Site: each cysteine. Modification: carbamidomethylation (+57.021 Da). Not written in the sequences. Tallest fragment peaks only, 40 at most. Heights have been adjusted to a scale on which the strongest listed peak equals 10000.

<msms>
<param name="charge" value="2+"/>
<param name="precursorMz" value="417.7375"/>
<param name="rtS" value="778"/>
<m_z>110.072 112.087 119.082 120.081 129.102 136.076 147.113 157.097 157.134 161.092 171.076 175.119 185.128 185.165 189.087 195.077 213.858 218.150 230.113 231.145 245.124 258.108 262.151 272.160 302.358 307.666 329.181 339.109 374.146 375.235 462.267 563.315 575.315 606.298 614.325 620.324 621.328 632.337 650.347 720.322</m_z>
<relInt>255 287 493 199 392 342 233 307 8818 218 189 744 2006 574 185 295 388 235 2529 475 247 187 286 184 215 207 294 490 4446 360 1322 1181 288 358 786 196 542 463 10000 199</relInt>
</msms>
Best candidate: AISTSISR (confidence 99%)
Modified residues: none; Formula: C34H63N11O13; Theoretical neutral mass: 833.4607 Da; Mass error: -0.3 ppm; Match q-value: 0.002; Neutral mass: 833.460 Da; Order not shown by the fragments: A1-I2
Peaks accounted for: 650.35 is y6, 157.13 is a2, 185.13 is b2, 462.27 is y4, 563.32 is y5, 175.12 is y1, 632.34 is y6-H2O, 375.24 is y3, 112.09 is imm. R-NH3, 262.15 is y2, 245.12 is y2-NH3, 161.09 is internal-ST-CO, 171.08 is internal-ST-H2O, 189.09 is internal-ST, 272.16 is b3

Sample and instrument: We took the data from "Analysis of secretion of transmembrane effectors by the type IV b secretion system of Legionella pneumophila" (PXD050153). Taxon: Legionella pneumophila. Cleaved with trypsin. Run on Q Exactive, fragmented with HCD.